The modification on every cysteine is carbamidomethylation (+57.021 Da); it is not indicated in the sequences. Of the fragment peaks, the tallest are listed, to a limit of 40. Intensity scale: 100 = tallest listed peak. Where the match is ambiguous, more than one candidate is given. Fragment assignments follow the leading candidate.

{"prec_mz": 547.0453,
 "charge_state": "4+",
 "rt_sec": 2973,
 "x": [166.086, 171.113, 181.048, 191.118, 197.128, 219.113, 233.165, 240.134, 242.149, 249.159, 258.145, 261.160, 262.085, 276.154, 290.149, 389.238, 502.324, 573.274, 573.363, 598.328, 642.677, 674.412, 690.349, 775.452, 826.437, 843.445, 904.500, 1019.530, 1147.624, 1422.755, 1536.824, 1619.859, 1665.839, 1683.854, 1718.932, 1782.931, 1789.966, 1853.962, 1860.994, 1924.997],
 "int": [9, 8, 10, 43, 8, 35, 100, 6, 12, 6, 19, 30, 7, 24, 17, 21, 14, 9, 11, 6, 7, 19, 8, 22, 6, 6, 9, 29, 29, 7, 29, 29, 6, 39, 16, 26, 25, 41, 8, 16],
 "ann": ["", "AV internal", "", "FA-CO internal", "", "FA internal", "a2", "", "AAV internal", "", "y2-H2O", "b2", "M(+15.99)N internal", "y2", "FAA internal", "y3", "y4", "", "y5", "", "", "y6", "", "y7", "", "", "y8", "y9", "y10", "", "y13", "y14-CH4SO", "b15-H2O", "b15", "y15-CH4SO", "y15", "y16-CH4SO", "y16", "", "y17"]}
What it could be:
1. IFAAVM(+15.99)NFKKDETTALLEK: confident, 99%
Intensity explained: 88%
Backbone bonds with an ion: 13 of 18
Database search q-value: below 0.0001
From protein: Elongation factor 2 (SMACR_00852, A0A8S9A7J5)
Position in protein: 285-303
Neutral mass: 2184.152 Da
Order not fixed by the main ion series: I1-F2, V5-M6, N7-K9, E18-K19

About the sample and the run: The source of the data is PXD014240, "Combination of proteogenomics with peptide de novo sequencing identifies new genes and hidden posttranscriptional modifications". The material is from Sordaria macrospora. Recorded for this sample: strain: R19027 (wild type); genotype: wild type; genome: PRJNA391581; material: mycelium; time: 7 days; medium: BMM liquid medium; method: trypsin digestion, pH 8. The enzyme used for digestion was trypsin.